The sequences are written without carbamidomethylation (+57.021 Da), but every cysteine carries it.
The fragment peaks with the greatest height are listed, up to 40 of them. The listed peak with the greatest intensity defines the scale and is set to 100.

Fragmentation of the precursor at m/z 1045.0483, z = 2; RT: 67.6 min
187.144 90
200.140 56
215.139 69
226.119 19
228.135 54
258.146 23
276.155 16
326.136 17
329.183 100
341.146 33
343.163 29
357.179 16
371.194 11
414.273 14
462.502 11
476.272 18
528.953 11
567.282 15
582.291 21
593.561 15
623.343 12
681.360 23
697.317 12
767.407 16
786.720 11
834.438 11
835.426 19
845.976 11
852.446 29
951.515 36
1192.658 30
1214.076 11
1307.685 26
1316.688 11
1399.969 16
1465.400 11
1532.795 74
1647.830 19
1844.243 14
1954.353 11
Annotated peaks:
329.183,b_3+
187.144,a_2+
1532.795,y_13+
215.139,b_2+
200.140,int LN-CO
228.135,int LN
951.515,y_8+
341.146,int DPQ
1192.658,y_10+
343.163,int NID
852.446,y_7+
1307.685,y_11+
258.146,y_2-H2O+
681.360,int PQDLQV
582.291,int PQDLQ
1647.830,y_14+
835.426,y_7-NH3+
226.119,int PQ
476.272,y_4+
357.179,int QDL
276.155,y_2+
623.343,y_5+
834.438,y_7-H2O+
Proposed sequence: TLNIDPQDLQVQTFTVEK (near certain, 99%)
Modified residues: none; Theoretical neutral mass: 2088.0739 Da; Mass error: +3.9 ppm; Share of listed intensity explained: 79%; Organism: Homo sapiens; Order taken from the database: T1-L2, P6-Q7, L9-Q10, Q12-T13, T15-V16, E17-K18

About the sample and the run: The biological source of the sample is Homo sapiens. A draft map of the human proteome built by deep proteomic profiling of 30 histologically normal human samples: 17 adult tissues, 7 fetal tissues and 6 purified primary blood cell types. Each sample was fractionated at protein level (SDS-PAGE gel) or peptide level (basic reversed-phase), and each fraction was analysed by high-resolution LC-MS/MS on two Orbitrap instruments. Sample conditions: clinical group: histologically normal; time: adult; material: heart; extract: basic reversed-phase peptide fractionation; method: basic reversed-phase fractionation, LTQ Orbitrap Elite; fraction: 23. The fragments were produced by HCD.